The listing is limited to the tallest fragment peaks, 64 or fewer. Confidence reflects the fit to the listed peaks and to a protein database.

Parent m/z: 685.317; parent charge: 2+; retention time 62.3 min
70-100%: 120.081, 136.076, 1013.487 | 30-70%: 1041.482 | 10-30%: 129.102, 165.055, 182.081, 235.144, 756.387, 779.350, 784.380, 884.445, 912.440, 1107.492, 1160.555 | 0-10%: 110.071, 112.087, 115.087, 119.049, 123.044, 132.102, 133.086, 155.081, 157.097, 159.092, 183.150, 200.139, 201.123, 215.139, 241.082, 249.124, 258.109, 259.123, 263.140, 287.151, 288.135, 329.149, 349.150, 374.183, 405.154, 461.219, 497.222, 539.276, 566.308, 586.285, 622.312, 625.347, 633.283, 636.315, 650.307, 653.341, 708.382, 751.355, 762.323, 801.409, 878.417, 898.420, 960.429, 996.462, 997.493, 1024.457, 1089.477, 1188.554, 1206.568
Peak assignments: 182.081 = y1 +Y, 329.149 = y2 +F, 960.429 = y7, 1107.492 = y8 +F, 1206.568 = y9 +V, 263.140 = b2 +YV, 566.308 = b4 +FR, 653.341 = b5 +S, 784.380 = b6 +M, 912.440 = b7 +Q, 1041.482 = b8 +E, 1188.554 = b9 +F, 1089.477 = y8-H2O, 636.315 = b5-NH3, 1024.457 = b8-NH3, 235.144 = a2, 625.347 = a5, 756.387 = a6, 884.445 = a7, 1013.487 = a8, 1160.555 = a9, 258.109 = int QE, 112.087 = immonium R-NH3, 120.081 = immonium F, 136.076 = immonium Y
Interpretation: YVFRSMQEFY (almost certain)
Monoisotopic mass: 1368.6173 Da
Matched intensity: 75%
Organism: Homo sapiens
Neutral mass: 1368.619 Da

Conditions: The sample originates from Homo sapiens. Sample conditions: material: lung tumor tissue; clinical group: non-small cell lung carcinoma; extract: MHC class I immunoprecipitation (W6/32), eluted peptides. The samples were not digested with a protease. MS/MS acquired on orbitrap.